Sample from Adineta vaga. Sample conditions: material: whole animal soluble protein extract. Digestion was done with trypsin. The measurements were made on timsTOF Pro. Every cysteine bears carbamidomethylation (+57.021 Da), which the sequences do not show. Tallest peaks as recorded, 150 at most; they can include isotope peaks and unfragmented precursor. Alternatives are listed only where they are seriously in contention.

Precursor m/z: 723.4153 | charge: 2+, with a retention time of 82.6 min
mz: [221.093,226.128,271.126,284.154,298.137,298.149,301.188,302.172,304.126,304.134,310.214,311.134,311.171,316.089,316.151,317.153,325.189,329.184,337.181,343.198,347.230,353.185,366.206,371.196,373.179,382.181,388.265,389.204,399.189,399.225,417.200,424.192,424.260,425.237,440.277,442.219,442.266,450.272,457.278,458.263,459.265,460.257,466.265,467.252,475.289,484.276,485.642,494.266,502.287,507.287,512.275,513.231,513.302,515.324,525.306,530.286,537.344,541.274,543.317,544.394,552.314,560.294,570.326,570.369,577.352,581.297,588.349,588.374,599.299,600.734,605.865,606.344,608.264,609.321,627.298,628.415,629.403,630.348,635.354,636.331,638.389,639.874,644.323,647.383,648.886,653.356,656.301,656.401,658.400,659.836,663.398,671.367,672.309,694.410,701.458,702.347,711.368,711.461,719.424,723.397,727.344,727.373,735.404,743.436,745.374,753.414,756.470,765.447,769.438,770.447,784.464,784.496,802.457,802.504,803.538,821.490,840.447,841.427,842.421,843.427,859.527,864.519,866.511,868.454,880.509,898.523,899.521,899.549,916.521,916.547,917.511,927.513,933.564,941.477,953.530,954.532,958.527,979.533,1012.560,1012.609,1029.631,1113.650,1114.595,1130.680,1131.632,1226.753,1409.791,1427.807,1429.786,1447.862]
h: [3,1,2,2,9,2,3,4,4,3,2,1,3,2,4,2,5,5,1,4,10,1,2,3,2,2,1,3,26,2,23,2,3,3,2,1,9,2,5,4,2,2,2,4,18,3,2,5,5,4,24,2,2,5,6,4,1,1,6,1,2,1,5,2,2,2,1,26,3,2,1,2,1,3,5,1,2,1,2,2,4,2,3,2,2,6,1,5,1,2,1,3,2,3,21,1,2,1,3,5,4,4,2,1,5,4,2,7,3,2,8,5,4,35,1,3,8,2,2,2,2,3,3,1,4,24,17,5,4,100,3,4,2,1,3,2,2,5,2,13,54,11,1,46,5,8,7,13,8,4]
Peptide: DSLTLNTLLQTVK - 99%
Elemental formula: C63H112N16O22 | Monoisotopic mass: 1444.8137 Da | Share of listed intensity explained: 59% | Bonds covered: 8 of 12 | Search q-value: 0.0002
Assignments: y3 +TVK (347.230) | y4 +Q (475.289) | y5 +L (588.374) | y6 +L (701.458) | y7 +T (802.504) | y8 +N (916.547) | y9 +L (1029.631) | y9++ (515.324) | y10 +T (1130.680) | b3 +DSL (316.151) | b4 +T (417.200) | b5 +L (530.286) | b6 +N (644.323) | b7 +T (745.374) | y4-H2O (457.278) | y4-NH3 (458.263) | y7-H2O (784.496) | y9-NH3 (1012.609) | y10-NH3 (1113.650) | b3-H2O (298.137) | b4-H2O (399.189) | b5-H2O (512.275) | b6-NH3 (627.298) | b8-H2O (840.447) | b8-NH3 (841.427) | b9-H2O (953.530) | a4 (389.204) | a5 (502.287) | int(SLT) (302.172) | int(TLN-H2O) (311.171) | int(LQT-H2O) (325.189) | int(TLN) (329.184) | int(LQT) (343.198) | int(LTLN) (442.266) | y4-NH3 isotope (459.265) | b9-H2O isotope (954.532)